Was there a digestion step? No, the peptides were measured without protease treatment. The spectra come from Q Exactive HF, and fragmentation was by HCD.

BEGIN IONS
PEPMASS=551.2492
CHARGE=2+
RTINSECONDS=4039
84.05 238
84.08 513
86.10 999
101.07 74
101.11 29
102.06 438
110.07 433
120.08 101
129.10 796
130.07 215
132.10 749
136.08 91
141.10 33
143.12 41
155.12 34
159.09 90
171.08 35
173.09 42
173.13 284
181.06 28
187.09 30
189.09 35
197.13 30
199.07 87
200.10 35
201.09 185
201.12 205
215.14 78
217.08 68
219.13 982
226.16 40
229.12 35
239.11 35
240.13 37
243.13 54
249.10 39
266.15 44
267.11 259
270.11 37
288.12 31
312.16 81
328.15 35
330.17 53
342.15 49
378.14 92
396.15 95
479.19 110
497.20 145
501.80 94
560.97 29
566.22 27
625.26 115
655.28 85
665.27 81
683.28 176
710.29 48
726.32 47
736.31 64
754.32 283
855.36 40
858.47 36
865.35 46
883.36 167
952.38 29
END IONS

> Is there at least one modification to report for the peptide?
Modifications to report: none.

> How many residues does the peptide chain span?
A total of 9 residues.

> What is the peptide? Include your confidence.
HEETWAESL
Confidence: very strong, 99%

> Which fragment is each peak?
immonium E-H2O at 84.05, immonium L/I at 86.10, immonium E at 102.06, immonium H at 110.07, y1+ at 132.10, immonium W at 159.09, int AE-CO at 173.09, int ES-CO at 189.09, int ES-H2O at 199.07, int AE at 201.09, y2-H2O+ at 201.12, int ES at 217.08, y2+ at 219.13, a2+ at 239.11, b2+ at 267.11, int AES-H2O at 270.11, int AES at 288.12, y3-H2O+ at 330.17, b5++ at 342.15, b3-H2O+ at 378.14, b3+ at 396.15, b4-H2O+ at 479.19, b4+ at 497.20, a5+ at 655.28, b5-H2O+ at 665.27, b5+ at 683.28, a6+ at 726.32, b6-H2O+ at 736.31, b6+ at 754.32, a7+ at 855.36, b7-H2O+ at 865.35, b7+ at 883.36, b8-H2O+ at 952.38